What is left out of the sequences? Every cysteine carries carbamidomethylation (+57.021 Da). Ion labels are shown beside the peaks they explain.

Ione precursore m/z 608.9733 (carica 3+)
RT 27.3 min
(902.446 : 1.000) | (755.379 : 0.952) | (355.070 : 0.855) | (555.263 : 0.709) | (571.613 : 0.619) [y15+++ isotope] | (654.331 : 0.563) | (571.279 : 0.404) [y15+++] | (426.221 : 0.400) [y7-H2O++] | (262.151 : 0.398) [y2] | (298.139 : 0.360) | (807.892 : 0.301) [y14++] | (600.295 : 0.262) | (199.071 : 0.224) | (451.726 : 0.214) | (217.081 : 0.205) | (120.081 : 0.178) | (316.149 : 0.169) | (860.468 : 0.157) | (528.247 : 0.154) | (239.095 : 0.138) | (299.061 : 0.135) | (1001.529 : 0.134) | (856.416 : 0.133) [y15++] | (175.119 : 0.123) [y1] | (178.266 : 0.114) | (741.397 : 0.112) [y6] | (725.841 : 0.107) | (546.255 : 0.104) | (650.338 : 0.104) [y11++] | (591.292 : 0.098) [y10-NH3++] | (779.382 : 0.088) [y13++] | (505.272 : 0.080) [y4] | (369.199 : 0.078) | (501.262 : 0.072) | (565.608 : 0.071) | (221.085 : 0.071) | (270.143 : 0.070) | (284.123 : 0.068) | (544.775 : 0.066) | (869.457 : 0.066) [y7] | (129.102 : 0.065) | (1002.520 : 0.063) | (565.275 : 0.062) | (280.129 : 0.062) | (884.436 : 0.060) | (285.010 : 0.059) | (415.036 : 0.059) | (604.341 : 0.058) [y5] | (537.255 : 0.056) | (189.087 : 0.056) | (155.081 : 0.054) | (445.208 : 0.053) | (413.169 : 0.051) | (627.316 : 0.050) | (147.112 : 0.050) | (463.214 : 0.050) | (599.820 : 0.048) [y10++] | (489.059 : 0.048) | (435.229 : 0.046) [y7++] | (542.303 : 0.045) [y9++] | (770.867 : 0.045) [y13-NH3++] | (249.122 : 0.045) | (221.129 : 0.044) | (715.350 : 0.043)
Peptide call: IPGEETDTIQHVKDSR
Confidence: very high
Next best: none
Mods: none
Monoisotopic mass: 1823.9014 Da
Mass error: -1.8 ppm
Backbone bonds with an ion: 12 of 15
Organism: Mus musculus
Precursor neutral mass: 1823.898 Da
Order not shown by the fragments: T8-I9, K13-D14
Probably co-isolated: ESVFTVEGGHR, 2+, precursor 609.30. Ions: b2 217.081, b3 316.149, y3 369.199, y5 555.263, y6 654.331, y7 755.379, y8 902.446

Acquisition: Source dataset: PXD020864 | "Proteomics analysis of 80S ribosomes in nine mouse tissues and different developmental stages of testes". Source species: Mus musculus. The sample: material: kidney; time: adult; extract: 80S ribosome (monosome) proteins. The digestion used trypsin. Spectra were acquired by HCD fragmentation; the instrument was Orbitrap Fusion Lumos.